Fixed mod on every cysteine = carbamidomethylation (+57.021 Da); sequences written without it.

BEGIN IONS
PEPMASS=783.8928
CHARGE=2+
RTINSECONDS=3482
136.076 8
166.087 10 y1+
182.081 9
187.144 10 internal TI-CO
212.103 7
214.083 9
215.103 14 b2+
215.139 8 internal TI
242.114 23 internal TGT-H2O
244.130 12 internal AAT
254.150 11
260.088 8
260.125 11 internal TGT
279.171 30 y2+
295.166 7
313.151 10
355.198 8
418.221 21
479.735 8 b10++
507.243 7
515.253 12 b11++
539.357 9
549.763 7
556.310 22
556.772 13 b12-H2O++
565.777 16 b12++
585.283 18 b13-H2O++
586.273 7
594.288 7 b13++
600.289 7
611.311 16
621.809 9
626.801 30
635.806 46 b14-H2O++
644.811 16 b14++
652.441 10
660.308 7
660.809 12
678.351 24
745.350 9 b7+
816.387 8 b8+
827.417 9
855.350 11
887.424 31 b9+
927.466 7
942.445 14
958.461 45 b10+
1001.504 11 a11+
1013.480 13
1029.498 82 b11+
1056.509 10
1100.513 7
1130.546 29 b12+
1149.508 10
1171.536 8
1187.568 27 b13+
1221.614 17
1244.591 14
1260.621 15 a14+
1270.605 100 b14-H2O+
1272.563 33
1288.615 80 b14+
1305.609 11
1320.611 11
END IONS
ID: VDESGTRAAAATGTIF (confidence 99%)
PTMs: none
Chemical formula: C66H107N19O25
Theoretical neutral mass: 1565.7686 Da
Explained intensity: 61%
Bonds covered: 10 of 15
Protein: Plasma serine protease inhibitor (SERPINA5, P05154)
Species: Homo sapiens
Peptide ends: one end was not made by the enzyme
Order taken from the database: V1-D2, E3-R7

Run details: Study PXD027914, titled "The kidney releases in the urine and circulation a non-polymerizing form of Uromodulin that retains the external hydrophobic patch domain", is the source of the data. The sample under study is from Homo sapiens. Conditions of this sample: method: Orbitrap Fusion Lumos, chymotrypsin digest, EThcD. Peptides were generated by digestion with chymotrypsin. Fragmentation = HCD.